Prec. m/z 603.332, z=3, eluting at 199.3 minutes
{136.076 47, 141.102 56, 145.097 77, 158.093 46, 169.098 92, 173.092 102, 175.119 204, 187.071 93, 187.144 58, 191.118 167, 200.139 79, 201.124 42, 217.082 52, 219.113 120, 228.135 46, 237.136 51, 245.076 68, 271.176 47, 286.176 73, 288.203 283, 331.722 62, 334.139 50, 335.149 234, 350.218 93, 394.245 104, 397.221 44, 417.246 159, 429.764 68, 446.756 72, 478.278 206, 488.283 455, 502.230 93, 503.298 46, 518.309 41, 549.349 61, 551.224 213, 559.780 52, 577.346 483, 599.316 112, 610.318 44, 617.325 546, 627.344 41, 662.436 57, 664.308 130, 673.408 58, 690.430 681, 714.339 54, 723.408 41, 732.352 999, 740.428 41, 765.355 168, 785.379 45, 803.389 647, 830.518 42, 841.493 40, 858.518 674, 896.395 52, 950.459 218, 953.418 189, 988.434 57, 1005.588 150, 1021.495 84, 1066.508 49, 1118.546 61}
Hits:
#1 NLLHVLPAFADEAELR (99%)
PTMs: none
Calculated monoisotopic mass: 1806.9628 Da
Cleavages seen: 13 of 15
Residues whose order the peaks leave open: N1-L2, L3-H4
Labelled peaks:
| m/z | ion |
|---|---|
| 141.102 | int. PA-CO |
| 158.093 | y1-NH3 |
| 169.098 | int. PA |
| 175.119 | y1 |
| 187.071 | int. AD |
| 191.118 | int. AF-CO |
| 200.139 | a2 |
| 217.082 | int. DE-CO |
| 219.113 | int. AF |
| 228.135 | b2 |
| 237.136 | int. HV |
| 245.076 | int. DE |
| 271.176 | y2-NH3 |
| 288.203 | y2 |
| 334.139 | int. FAD |
| 350.218 | int. LHV |
| 394.245 | b7++ |
| 417.246 | y3 |
| 429.764 | b8++ |
| 478.278 | b4 |
| 488.283 | y4 |
| 502.230 | int. PAFAD |
| 503.298 | b9++ |
| 549.349 | a5 |
| 559.780 | y10++ |
| 577.346 | b5 |
| 599.316 | y5-H2O |
| 617.325 | y5 |
| 662.436 | a6 |
| 673.408 | b6-NH3 |
| 690.430 | b6 |
| 714.339 | y6-H2O |
| 732.352 | y6 |
| 785.379 | y7-H2O |
| 803.389 | y7 |
| 841.493 | b8-NH3 |
| 858.518 | b8 |
| 950.459 | y8 |
| 1005.588 | b9 |
| 1021.495 | y9 |
| 1118.546 | y10 |

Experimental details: Digestion was done with trypsin. For these measurements the instrument was Q Exactive and fragmentation was done by HCD.